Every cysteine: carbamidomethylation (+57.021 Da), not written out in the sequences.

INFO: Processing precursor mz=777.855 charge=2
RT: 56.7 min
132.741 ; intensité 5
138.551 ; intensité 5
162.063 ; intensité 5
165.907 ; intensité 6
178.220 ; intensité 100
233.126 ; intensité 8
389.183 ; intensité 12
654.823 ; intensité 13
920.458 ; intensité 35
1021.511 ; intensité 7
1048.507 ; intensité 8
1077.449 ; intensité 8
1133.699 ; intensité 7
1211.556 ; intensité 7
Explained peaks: PYQ internal 389.18, y10++ 654.82, y7 920.46, y8 1048.51
Sequence: DMPYQPFSK[GG]GDR (0.90)
Mods: a diglycine remnant of ubiquitin on K9
Chemical formula: C67H99N19O22S
Theoretical neutral mass: 1553.6933 Da
Explained intensity: 30%
Cleavages seen: 3 of 11
Source protein: Eukaryotic translation initiation factor 3 subunit D (EIF3D, O15371)
Species: Homo sapiens
Neutral mass: 1553.695 Da
Residues the ladder does not order: D1-M2, P3-Y4, P6-R12

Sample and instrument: The sample analysed here came from Homo sapiens. Digestion protease: trypsin. Note that the data were acquired on Orbitrap Fusion Lumos with HCD fragmentation.